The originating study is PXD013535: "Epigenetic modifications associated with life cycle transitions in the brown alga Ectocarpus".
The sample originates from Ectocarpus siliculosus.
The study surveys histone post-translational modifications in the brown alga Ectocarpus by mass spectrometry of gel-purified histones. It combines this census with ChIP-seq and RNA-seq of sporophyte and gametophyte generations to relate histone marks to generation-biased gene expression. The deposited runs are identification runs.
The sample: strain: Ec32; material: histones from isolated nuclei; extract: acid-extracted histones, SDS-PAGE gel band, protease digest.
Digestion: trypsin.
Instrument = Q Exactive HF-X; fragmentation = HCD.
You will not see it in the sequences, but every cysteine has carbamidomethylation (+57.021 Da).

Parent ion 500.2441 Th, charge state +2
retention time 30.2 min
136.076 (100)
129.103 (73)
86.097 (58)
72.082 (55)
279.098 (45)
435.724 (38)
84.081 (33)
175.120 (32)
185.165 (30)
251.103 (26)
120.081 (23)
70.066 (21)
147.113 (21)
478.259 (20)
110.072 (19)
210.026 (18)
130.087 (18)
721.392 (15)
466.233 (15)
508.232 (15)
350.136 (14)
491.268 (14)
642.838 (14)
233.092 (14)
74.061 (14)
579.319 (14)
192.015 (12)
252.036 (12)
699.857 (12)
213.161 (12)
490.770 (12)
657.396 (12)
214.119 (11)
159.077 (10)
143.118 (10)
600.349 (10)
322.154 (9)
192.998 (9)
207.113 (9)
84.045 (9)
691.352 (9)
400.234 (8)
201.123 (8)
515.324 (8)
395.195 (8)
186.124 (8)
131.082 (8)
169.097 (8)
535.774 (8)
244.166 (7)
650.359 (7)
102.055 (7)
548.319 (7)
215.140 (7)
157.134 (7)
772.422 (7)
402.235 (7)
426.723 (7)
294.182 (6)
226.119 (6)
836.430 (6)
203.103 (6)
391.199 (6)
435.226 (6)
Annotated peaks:
| m/z | ion |
|---|---|
| 147.11 | y1 |
| 395.20 | y3 |
| 466.23 | y4 |
| 579.32 | y5 |
| 650.36 | y6 |
| 721.39 | y7 |
| 279.10 | b2 |
| 350.14 | b3 |
| 129.10 | y1-H2O |
| 130.09 | y1-NH3 |
| 402.24 | y4-CH4SO |
| 657.40 | y7-CH4SO |
| 772.42 | y8-CH4SO |
| 251.10 | a2 |
| 74.06 | imm. T |
| 84.08 | imm. K-NH3 |
| 86.10 | imm. L/I |
| 136.08 | imm. Y |
Ranked matches: {"YDAALAM(ox)TK": "99%"}
Modifications: oxidation on M7; Chemical formula: C43H70N10O15S; Precursor mass error: -0.6 ppm; Matched intensity: 45%; Cleavages seen: 6 of 8